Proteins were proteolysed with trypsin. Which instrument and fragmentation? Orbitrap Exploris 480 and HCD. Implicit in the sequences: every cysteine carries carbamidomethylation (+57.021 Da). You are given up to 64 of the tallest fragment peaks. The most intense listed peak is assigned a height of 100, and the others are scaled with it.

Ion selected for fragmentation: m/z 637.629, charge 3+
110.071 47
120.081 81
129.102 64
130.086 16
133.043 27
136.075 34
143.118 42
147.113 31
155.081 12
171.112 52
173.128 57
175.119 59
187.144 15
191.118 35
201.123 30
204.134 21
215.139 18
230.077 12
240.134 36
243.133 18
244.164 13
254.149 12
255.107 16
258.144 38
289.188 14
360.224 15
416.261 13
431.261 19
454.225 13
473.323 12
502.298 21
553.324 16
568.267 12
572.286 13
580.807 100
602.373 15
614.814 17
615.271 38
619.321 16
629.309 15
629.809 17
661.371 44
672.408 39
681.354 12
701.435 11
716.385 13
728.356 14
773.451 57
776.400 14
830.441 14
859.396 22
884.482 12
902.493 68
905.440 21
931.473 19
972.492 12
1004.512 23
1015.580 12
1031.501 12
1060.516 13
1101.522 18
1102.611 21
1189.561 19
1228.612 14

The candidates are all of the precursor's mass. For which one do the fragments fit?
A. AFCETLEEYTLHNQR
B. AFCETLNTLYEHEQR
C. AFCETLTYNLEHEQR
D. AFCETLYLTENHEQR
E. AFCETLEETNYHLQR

Option: E; peptide: AFCETLEETNYHLQR. Matches among the b and y ions: 4 for A, 2 for B, 2 for C, 2 for D and 7 for E.

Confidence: 99%
Annotation: 110.071 [H immonium]; 120.081 [F immonium]; 133.043 [C(cam) immonium]; 136.075 [Y immonium]; 175.119 [y1]; 191.118 [a2]; 416.261 [y3]; 553.324 [y4]; 716.385 [y5]; 931.473 [y7]; 1060.516 [y8]; 1189.561 [y9]
Looks chimeric with: DRVEDLMLER [z=2] - 615.271 [b5]; 661.371 [y5]; 728.356 [b6]; 776.400 [y6]; 859.396 [b7]; 905.440 [y7]; 1004.512 [y8]; 1101.522 [b9]